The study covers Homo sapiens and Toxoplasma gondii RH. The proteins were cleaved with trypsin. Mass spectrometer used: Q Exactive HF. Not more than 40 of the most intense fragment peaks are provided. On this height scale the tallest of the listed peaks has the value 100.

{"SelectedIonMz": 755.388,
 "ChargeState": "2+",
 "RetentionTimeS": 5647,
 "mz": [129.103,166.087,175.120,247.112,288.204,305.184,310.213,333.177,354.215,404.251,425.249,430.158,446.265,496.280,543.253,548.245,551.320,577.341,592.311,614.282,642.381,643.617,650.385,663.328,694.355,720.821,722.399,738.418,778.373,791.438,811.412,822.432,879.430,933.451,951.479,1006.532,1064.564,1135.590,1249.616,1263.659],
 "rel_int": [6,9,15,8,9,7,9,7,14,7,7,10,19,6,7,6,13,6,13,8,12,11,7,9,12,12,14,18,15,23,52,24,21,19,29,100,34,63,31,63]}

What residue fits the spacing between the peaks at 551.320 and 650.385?
Peak-to-peak difference 99.065; matches valine (V), residue mass 99.068.

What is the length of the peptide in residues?
Number of residues: 15.

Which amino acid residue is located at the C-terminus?
It is lysine (K).

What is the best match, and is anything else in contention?
VM(ox)AGAIEGDVFVGTK
Confidence in the match: 0.99

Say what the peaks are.
y3: 305.184
y4: 404.251
y5: 551.320
y6: 650.385
y8: 822.432
y9: 951.479
y10: 1064.564
y11: 1135.590
y13: 1263.659
b2: 247.112
y1-H2O: 129.103

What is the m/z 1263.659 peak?
For m/z 1263.659, the assignment is y13: the last 13 residues (AGAIEGDVFVGTK), charge 1+.

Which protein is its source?
Actin, putative (BN1205_003160, B9PQT4, Toxoplasma gondii), residues 52 to 66.

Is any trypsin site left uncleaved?
None present.

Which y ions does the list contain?
y3, y4, y5, y6, y8, y9, y10, y11 and y13.